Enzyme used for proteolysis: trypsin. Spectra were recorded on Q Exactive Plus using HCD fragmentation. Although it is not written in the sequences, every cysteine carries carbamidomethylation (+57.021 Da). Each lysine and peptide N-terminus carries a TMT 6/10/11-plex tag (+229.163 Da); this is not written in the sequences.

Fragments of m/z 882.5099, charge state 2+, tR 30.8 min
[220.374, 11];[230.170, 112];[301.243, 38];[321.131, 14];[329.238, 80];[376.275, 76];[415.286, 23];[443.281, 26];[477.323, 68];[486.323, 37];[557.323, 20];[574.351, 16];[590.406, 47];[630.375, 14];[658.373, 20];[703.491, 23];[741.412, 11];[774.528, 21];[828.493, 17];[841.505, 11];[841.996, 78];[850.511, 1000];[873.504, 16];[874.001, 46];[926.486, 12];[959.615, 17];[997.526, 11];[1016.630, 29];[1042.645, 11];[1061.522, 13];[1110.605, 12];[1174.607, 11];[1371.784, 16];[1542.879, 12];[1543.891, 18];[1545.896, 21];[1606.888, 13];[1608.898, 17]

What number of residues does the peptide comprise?
12 residues long.

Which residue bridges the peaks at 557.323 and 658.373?
Subtraction gives 101.050, which matches the residue mass of threonine (T) (101.048).

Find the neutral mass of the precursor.
In daltons, 1763.005, from (m/z − 1.00728) × 2.

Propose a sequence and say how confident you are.
VNNTM(ox)GQALLTK 99%

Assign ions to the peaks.
376.275 y1 | 477.323 y2 | 590.406 y3 | 703.491 y4 | 774.528 y5 | 959.615 y7 | 329.238 b1 | 443.281 b2 | 557.323 b3 | 658.373 b4 | 1061.522 b8 | 1174.607 b9 | 1042.645 y8-CH4SO | 1371.784 y11-CH4SO | 741.412 b5-CH4SO | 926.486 b7-CH4SO | 997.526 b8-CH4SO | 1110.605 b9-CH4SO | 301.243 a1 | 415.286 a2 | 630.375 a4 | 850.511 precursor-CH4SO(2+) | 873.504 precursor-H2O(2+) | 874.001 precursor-NH3(2+) | 230.170 tag ion

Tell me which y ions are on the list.
y1, y2, y3, y4, y5 and y7.

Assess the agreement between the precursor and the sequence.
Taking 882.5081 as the calculated m/z, the error equals +2.0 ppm.